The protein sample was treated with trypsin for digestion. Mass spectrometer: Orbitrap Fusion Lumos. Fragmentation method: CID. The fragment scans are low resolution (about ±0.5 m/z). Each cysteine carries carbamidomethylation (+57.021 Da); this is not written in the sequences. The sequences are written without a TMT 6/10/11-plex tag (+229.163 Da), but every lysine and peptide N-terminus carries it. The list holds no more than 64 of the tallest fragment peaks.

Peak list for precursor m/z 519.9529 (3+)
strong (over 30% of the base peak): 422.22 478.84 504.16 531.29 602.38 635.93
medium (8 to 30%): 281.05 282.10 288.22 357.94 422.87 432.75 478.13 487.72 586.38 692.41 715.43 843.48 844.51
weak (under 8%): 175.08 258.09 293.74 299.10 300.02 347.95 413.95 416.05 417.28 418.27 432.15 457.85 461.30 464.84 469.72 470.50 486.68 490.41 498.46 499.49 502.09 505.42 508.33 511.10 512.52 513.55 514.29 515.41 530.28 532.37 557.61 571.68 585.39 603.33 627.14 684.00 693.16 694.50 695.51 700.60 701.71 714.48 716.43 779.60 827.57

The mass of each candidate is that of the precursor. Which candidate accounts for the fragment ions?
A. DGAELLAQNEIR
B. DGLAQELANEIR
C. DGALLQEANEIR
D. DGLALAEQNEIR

DGLAQELANEIR (B). Ion types: b and y; matched: 9 for A, 13 for B, 8 for C and 7 for D.

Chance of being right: 99%
Peak assignments:
175.08  y1
288.22  y2
417.28  y3
531.29  y4
602.38  y5
715.43  y6
422.87  y7 2+
586.38  b4
714.48  b5
843.48  b6
422.22  b6 2+
478.84  b7 2+
635.93  b10 2+
692.41  b11 2+
357.94  b5 2+ or y6 2+
532.37  y4 13C
603.33  y5 13C
716.43  y6 13C